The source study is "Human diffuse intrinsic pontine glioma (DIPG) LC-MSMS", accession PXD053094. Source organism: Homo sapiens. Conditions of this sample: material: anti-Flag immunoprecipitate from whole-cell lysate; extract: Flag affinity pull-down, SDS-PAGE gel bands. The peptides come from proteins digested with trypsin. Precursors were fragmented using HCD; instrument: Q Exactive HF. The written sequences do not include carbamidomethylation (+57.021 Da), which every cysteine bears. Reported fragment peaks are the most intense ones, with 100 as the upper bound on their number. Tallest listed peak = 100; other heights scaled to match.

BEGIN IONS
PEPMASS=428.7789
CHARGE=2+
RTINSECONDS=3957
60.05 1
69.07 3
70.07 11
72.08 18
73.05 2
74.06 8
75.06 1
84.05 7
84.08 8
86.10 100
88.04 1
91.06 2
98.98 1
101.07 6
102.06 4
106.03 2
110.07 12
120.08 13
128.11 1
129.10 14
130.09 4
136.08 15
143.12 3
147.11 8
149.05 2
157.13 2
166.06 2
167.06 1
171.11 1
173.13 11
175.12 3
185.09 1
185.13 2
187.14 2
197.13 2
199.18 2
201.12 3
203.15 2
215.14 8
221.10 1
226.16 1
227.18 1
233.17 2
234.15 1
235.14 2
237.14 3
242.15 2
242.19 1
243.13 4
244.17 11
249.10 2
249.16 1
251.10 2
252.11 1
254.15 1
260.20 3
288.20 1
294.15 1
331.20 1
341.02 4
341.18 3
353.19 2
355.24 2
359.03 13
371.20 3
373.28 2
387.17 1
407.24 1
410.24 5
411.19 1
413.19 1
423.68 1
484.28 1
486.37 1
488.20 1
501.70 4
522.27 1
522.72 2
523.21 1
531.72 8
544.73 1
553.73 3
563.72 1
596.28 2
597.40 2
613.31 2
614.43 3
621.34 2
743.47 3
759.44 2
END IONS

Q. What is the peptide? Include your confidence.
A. LEQLLIK (98%)

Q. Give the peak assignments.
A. 86.10 -> immonium L/I, 129.10 -> y1-H2O, 84.08 -> immonium K-NH3, 147.11 -> y1, 215.14 -> a2, 84.05 -> immonium E-H2O, 101.07 -> immonium Q, 102.06 -> immonium E, 130.09 -> y1-NH3, 243.13 -> b2, 260.20 -> y2, 371.20 -> b3, 614.43 -> y5, 743.47 -> y6, 373.28 -> y3, 597.40 -> y5-NH3, 355.24 -> int QLL, 353.19 -> b3-H2O, 484.28 -> b4, 242.19 -> y2-H2O, 486.37 -> y4